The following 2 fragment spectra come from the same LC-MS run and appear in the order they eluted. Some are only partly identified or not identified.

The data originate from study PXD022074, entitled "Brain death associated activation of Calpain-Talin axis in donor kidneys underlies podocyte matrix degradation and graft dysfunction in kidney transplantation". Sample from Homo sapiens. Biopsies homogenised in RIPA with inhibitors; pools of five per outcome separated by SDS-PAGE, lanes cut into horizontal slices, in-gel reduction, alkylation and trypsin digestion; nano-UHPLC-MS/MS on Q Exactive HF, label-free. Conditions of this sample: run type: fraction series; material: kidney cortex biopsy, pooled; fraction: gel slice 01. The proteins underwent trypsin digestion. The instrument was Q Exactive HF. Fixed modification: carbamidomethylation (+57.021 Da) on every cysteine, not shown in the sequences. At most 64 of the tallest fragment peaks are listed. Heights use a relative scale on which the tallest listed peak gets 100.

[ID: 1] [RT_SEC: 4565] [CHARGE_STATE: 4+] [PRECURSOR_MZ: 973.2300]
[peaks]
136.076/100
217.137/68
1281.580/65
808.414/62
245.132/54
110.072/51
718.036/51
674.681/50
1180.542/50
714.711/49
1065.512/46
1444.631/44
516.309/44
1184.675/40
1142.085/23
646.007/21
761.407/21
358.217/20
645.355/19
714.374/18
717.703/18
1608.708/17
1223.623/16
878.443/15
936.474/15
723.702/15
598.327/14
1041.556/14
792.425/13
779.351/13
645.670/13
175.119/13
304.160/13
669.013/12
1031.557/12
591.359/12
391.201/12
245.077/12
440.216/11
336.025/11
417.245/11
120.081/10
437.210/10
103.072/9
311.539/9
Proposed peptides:
* MILVHQLSHPWGIAVHDSFLYYTDEQYEVIER picked at isotope +1 | 0.35
* MILVHQ[Deamidated]LSHPWGIAVHDSFLYYTDEQYEVIER | 0.05
Interpreted peaks, assuming the first:
- 110.07: Imm-H
- 120.08: Imm-F
- 136.08: Imm-Y
- 175.12: y1
- 217.14: a2
- 245.08: int(DE)
- 245.13: b2
- 304.16: y2
- 358.22: b3
- 417.25: y3
- 440.22: int(LYY)
- 516.31: y4
- 645.36: y5
- 645.67: b17 3+
- 646.01: b17 3+ iso1
- 674.68: b18 3+
- 723.70: b19 3+
- 761.41: b20 3+
- 792.43: b14 2+
- 808.41: y6
- 936.47: y7
- 1041.56: b9-H2O
- 1065.51: y8
- 1180.54: y9
- 1281.58: y10
- 1444.63: y11

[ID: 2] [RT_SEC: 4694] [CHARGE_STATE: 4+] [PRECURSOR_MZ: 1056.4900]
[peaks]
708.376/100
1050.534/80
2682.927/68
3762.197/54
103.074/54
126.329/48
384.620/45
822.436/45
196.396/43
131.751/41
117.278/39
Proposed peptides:
* SNDAM[Oxidation]VPIAGIQN[Deamidated]GLDVEFDDAEQYIYWVENPGEIHR picked at isotope +1 | 0.35
* SN[Deamidated]DAM[Oxidation]VPIAGIQNGLDVEFDDAEQYIYWVENPGEIHR picked at isotope +1 | 0.10
* SNDAM[Oxidation]VPIAGIQNGLDVEFDDAEQYIYWVENPGEIHR picked at isotope +2 | 0.05
Interpreted peaks, assuming the first:
- 708.38: y6
- 822.44: y7
- 1050.53: y9